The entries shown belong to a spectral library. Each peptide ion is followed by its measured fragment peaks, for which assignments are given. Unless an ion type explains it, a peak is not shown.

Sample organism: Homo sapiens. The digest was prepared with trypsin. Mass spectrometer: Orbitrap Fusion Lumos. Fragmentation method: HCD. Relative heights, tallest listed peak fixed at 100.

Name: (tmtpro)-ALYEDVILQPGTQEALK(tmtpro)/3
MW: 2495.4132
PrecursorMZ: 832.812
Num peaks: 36
136.075 4 immonium Y
155.081 3 int. PG
227.066 4 int. ED-H2O
238.118 3 int. PGT-H2O
242.149 5 int. LQ
245.076 4 int. ED
256.128 4 int. PGT
376.251 9 b1
384.187 8 int. QPGT
408.139 7 int. YED
451.320 37 y1
489.335 22 b2
513.229 6 int. PGTQE
564.403 27 y2
565.330 5 y8-H2O 2+
574.335 30 y8 2+
584.266 8 int. PGTQEA
629.359 6 y9-H2O 2+
635.441 24 y3
652.398 22 b3
746.473 3 y4-H2O
764.483 18 y4
781.441 11 b4
875.515 4 y5-NH3
892.542 7 y5
896.467 100 b5
967.541 5 a6
993.589 4 y6
995.536 86 b6
1050.610 8 y7
1108.619 45 b7
1129.652 6 y8-H2O
1147.663 62 y8
1221.705 21 b8
1258.696 5 y9-NH3
1349.763 9 b9
Estimated probability: 99%

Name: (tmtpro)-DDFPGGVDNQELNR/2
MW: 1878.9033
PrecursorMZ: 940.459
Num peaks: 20
175.118 23 y1
272.135 8 y2-NH3
305.214 13 cleaved tag
402.245 15 y3
420.241 30 b1
535.268 95 b2
654.342 13 a3
659.341 100 y5
682.336 51 b3
773.389 87 y6
893.429 7 b6
931.949 26 parent-NH3 2+
1044.509 8 y9
1045.510 10 y9 13C
1101.523 12 y10
1102.528 15 y10 13C
1107.525 17 b8
1198.579 39 y11
1345.647 38 y12
1460.673 11 y13
Estimated probability: 99%

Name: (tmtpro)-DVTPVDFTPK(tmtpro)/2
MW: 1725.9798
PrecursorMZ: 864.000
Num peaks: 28
305.214 11 cleaved tag
312.155 5 int. PVD
420.241 38 b1
451.319 10 y1
491.315 5 a2
519.310 27 b2
548.372 100 y2
560.270 3 int. PVDFT
592.363 6 a3
602.346 6 b3-H2O
620.357 50 b3
649.420 16 y3
788.483 3 a5
796.488 20 y4
816.478 9 b5
854.991 5 parent-H2O 2+
911.514 12 y5
913.498 2 b6-H2O
931.504 37 b6
1010.583 3 y6
1050.579 2 a7
1078.573 16 b7
1107.635 29 y7
1151.624 4 a8
1161.611 7 b8-H2O
1179.620 23 b8
1208.682 7 y8
1307.751 5 y9
Estimated probability: 99%